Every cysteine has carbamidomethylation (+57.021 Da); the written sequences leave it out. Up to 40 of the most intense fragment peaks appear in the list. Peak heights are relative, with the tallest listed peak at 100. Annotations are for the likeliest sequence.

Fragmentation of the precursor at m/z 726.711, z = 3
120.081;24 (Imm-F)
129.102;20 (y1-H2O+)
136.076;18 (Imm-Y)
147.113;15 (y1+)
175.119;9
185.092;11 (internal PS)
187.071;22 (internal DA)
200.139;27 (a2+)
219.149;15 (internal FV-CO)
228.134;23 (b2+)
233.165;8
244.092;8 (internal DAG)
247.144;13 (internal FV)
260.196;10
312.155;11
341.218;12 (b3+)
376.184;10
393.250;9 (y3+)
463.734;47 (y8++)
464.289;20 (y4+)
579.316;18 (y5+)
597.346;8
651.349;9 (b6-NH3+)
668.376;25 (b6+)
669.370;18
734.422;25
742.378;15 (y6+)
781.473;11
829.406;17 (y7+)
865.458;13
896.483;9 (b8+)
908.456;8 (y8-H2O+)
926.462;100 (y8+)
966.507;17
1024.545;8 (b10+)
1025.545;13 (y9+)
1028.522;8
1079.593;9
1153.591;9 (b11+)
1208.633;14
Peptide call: NIIQQAIDAGEVPSYN(deam)AFVK (confident, 99%)
Mods: deamidation on N16; Elemental formula: C98H152N24O32; Bonds covered: 13 of 19; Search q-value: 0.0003; Source protein: DnaJ homolog subfamily C member 9 (DNAJC9, Q8WXX5); Protein's organism: Homo sapiens; Neutral mass: 2177.111 Da

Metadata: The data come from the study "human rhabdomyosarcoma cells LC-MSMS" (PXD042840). The sample was prepared from Homo sapiens. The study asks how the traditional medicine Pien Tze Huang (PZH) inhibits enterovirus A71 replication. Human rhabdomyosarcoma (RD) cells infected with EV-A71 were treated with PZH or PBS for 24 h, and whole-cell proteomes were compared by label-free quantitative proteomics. Experimental condition: run type: blank. Digestion of the proteins employed trypsin. The instrument was Q Exactive HF, and the fragmentation method was HCD.